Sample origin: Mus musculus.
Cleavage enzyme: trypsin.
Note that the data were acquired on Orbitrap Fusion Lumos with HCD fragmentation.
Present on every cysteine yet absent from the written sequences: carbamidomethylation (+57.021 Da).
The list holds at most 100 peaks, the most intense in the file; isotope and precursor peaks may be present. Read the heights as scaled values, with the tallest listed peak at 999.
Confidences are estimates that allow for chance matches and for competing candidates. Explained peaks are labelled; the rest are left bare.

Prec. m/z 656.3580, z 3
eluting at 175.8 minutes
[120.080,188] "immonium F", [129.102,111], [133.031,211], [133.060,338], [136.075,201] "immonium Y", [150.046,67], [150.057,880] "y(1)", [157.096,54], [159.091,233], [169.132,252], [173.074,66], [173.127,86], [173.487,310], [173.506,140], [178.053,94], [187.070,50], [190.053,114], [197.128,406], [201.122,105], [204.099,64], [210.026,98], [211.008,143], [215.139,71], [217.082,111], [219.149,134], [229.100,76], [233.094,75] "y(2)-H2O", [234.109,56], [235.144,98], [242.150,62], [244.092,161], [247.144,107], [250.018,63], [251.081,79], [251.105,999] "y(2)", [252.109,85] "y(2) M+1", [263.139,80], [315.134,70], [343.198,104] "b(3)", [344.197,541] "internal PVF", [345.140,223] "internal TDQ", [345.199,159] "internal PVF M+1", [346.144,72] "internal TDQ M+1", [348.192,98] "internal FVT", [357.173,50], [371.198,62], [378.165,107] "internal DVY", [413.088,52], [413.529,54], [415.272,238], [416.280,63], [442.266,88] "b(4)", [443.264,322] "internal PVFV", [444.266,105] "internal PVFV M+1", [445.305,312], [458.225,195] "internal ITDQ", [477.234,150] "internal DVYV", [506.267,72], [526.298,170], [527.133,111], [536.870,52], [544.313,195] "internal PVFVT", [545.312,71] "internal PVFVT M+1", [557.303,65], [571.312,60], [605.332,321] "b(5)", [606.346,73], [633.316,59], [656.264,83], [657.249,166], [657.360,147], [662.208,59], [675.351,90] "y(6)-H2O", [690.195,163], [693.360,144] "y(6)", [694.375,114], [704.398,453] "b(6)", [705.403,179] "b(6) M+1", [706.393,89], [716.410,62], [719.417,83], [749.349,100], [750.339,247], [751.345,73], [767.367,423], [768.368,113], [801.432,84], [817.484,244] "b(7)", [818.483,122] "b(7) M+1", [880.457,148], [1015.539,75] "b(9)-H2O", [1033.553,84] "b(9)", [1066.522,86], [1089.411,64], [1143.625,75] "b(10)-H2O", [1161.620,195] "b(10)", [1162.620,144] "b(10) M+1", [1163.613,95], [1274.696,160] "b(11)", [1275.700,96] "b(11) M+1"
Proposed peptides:
#1 VKDVYVITDQIPVFVTM [99%]
Modified residues: none; Error: +1.8 ppm; Intensity explained: 48%; Cleavages seen: 10 of 16; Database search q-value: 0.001; Source protein: Transmembrane glycoprotein NMB (Gpnmb, Q99P91); Measured neutral mass: 1966.052 Da; Residues whose order the peaks leave open: V1-D3, T8-D9, P12-V15